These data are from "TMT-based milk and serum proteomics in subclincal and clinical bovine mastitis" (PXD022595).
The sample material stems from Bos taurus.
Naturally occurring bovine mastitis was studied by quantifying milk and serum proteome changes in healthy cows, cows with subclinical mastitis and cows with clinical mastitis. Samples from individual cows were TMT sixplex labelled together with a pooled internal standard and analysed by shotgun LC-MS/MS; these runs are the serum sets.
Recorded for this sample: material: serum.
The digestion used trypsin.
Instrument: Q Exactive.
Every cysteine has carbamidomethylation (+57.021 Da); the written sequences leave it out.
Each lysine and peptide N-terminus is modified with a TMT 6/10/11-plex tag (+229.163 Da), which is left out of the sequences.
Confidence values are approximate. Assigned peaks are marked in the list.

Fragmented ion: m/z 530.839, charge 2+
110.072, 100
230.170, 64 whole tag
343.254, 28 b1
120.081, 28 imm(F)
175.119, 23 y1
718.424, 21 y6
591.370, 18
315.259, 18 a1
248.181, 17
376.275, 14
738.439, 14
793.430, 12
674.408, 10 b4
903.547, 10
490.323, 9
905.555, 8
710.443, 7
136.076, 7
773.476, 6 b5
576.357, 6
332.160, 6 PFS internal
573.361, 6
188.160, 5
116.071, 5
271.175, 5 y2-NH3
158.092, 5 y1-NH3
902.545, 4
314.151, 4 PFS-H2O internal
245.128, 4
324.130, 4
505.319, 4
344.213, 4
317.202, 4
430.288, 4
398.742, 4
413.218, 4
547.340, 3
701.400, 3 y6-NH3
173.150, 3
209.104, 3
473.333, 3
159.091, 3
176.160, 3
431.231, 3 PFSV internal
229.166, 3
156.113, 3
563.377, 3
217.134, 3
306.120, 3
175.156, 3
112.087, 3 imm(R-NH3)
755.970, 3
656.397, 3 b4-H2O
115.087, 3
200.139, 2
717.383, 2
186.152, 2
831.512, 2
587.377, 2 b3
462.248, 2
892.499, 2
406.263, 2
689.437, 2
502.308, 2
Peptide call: LPFSVIR, probability 0.90
Molecular formula: C48[13C]4H86N11[15N]O11 | Theoretical neutral mass: 1059.6644 Da | Organism: Bos taurus | Stretches of unproven order: P2-F3